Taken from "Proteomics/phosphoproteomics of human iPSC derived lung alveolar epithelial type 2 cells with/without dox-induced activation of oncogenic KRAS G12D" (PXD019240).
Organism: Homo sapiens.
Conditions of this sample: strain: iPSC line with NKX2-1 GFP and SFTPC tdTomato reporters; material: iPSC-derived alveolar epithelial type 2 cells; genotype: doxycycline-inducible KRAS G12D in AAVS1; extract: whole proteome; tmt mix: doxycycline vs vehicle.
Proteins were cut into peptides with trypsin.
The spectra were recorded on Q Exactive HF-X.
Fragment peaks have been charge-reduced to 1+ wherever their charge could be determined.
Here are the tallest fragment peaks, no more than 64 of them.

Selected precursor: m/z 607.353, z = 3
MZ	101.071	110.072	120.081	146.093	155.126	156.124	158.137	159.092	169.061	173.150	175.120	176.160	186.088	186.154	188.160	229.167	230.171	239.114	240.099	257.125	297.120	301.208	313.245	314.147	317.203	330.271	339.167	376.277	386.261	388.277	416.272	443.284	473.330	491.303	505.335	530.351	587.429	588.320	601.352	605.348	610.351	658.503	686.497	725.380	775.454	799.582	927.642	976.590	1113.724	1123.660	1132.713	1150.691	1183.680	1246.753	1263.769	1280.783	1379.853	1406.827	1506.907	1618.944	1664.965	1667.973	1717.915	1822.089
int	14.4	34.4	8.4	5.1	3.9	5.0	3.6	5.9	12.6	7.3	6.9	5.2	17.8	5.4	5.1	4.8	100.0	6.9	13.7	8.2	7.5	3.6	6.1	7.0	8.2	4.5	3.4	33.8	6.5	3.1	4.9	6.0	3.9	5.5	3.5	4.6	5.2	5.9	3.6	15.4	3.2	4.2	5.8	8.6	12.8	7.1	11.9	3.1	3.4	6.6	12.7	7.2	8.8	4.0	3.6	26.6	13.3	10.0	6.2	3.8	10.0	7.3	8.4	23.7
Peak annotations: 376.277 (y1 +K[TMT6plex]), 491.303 (y2 +D), 605.348 (y3 +N), 775.454 (y5 +GL), 1132.713 (y6 +K[TMT6plex]), 1506.907 (y9 +QVF), 186.088 (b2 +GQ), 314.147 (b3 +Q), 588.320 (y3-NH3), 169.061 (b2-NH3), 297.120 (b3-NH3), 601.352 (precursor-H2O^3), 101.071 (immonium Q), 120.081 (immonium F), 230.171 (whole tag)
Ranked matches:
1) GQQQVFK[TMT6plex]GLNDK[TMT6plex] (very strong, 99%)
Monoisotopic mass: 1819.0358 Da